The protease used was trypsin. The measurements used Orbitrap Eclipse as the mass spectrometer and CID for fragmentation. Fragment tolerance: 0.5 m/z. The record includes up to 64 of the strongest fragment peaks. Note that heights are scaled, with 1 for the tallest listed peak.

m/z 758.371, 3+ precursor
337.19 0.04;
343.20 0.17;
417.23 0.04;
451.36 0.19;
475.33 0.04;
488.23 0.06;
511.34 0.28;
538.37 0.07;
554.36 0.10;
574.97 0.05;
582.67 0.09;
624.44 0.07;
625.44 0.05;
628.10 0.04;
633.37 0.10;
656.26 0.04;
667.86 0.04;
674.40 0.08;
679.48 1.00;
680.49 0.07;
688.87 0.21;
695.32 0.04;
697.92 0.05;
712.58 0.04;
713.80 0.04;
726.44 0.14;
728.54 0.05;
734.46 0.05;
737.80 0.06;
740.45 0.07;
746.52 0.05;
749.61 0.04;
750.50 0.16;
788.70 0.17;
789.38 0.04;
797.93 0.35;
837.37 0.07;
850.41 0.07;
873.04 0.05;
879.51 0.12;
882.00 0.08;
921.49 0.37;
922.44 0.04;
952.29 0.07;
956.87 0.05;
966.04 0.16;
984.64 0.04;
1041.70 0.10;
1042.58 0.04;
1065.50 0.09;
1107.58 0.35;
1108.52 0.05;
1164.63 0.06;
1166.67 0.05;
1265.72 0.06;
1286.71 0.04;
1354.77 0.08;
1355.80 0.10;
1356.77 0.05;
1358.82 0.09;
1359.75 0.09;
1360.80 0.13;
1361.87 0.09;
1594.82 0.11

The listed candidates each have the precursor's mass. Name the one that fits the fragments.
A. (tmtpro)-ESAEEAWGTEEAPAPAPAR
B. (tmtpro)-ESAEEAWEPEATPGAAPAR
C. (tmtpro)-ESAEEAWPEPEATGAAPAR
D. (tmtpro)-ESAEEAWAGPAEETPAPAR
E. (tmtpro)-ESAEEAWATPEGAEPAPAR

(tmtpro)-ESAEEAWGTEEAPAPAPAR, listed as A.

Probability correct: 99%
Annotated peaks: 343.20 -> y(3) | 511.34 -> y(5) | 554.36 -> b(7)²⁺ | 574.97 -> y(12)-H2O²⁺ | 624.44 -> b(9)-H2O²⁺ | 633.37 -> b(9)²⁺ | 667.86 -> y(13)-H2O²⁺ | 679.48 -> y(7) | 680.49 -> y(7) iso1 | 688.87 -> b(10)-H2O²⁺ | 697.92 -> b(10)²⁺ | 712.58 -> y(14)²⁺ | 750.50 -> y(8) | 797.93 -> b(12)²⁺ | 850.41 -> b(5) | 873.04 -> b(14)-H2O²⁺ | 879.51 -> y(9) | 882.00 -> b(14)²⁺ | 921.49 -> b(6) | 922.44 -> b(6) iso1 | 966.04 -> b(16)²⁺ | 1107.58 -> b(7) | 1108.52 -> b(7) iso1 | 1164.63 -> b(8) | 1166.67 -> y(12) | 1265.72 -> b(9) | 1594.82 -> b(12)